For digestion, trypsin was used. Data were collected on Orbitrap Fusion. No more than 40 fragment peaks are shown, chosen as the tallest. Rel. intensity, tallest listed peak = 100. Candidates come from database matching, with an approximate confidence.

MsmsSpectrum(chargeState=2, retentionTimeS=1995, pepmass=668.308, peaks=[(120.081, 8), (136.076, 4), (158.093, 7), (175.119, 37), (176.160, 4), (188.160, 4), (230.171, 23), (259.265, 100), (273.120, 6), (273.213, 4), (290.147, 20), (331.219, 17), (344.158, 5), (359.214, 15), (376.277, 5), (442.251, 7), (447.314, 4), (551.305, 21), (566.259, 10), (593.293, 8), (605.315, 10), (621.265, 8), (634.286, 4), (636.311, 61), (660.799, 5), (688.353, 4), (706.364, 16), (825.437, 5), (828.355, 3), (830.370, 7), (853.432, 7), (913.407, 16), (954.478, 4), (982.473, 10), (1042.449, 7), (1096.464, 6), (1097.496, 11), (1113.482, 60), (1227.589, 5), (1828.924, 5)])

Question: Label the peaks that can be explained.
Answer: imm. F = 120.08; imm. Y = 136.08; y1-NH3 = 158.09; y1 = 175.12; cleaved tag = 230.17; y2-NH3 = 273.12; y2 = 290.15; a1 = 331.22; b1 = 359.21; b2-CH4SO = 442.25; y4 = 566.26; b3-CH4SO = 605.32; precursor-CH4SO++ = 636.31; b4-CH4SO = 706.36; y6 = 830.37; b5-CH4SO = 853.43; y7-CH4SO = 913.41; b6-CH4SO = 982.47; b7-CH4SO = 1097.50

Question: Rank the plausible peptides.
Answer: {"[TMT6plex]-EM[Oxidation]YTFEDR": "secure"}

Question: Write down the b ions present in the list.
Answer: b1.

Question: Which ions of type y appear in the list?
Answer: y1, y2, y4 and y6.